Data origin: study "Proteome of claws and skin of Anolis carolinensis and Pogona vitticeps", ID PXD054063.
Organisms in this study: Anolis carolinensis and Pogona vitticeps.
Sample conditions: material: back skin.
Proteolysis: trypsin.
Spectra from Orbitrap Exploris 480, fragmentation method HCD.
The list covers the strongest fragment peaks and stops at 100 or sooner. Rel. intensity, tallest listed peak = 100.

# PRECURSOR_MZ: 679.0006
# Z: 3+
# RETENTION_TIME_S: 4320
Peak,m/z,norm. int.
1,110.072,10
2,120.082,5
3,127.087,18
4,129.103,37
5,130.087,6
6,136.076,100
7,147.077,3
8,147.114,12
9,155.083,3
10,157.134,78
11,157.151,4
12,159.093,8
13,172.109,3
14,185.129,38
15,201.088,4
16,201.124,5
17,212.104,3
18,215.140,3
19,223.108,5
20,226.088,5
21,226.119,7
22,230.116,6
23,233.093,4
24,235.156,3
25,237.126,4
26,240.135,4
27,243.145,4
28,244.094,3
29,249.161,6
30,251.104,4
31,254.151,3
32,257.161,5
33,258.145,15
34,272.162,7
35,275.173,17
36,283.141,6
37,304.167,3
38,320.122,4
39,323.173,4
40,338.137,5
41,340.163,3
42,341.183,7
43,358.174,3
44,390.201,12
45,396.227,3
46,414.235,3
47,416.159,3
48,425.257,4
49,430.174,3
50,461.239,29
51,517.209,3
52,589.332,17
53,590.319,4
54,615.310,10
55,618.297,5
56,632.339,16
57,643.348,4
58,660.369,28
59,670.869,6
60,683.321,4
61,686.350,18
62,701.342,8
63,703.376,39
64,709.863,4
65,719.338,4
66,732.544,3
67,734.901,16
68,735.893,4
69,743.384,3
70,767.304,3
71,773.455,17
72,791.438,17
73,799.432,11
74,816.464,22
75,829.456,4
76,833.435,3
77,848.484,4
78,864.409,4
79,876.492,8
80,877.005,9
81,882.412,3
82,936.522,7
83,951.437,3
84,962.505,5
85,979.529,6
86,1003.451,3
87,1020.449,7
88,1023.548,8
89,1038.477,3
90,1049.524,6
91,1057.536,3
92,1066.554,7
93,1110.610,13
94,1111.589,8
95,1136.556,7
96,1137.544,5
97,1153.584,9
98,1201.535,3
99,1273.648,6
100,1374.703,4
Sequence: ALSSMGATYSSYLAK(+43.01)ADQK (prob. 0.90)
Modified residues: carbamylation on K15; Precursor error: +3.5 ppm; Explained intensity: 63%; Protein: Troponin T, fast skeletal muscle (TNNT3, A0ABM5FL80); Neutral mass: 2033.980 Da; Order not shown by the fragments: A1-L2, S4-A7
Identified fragments: 129.103 = y1-H2O, 130.087 = y1-NH3, 136.076 = imm(Y), 147.114 = y1, 157.134 = a2, 185.129 = b2, 201.124 = internal-LS, 212.104 = internal-GAT-H2O, 223.108 = internal-YS-CO, 230.116 = internal-GAT, 233.093 = internal-YS-H2O, 243.145 = internal-AK(+43.01), 244.094 = internal-DQ, 251.104 = internal-YS, 254.151 = b3-H2O, 257.161 = y2-H2O, 258.145 = y2-NH3, 272.162 = b3, 275.173 = y2, 338.137 = internal-YSS, 341.183 = b4-H2O, 358.174 = internal-K(+43.01)AD, 390.201 = y3, 461.239 = y4, 615.310 = y5-NH3, 618.297 = b7, 632.339 = y5, 686.350 = y6-NH3, 701.342 = b8-H2O, 703.376 = y6, 719.338 = b8, 799.432 = y7-NH3, 816.464 = y7, 864.409 = b9-H2O, 882.412 = b9, 951.437 = b10-H2O, 962.505 = y8-NH3, 979.529 = y8, 1049.524 = y9-NH3, 1066.554 = y9, 1136.556 = y10-NH3, 1153.584 = y10, 1201.535 = b12-H2O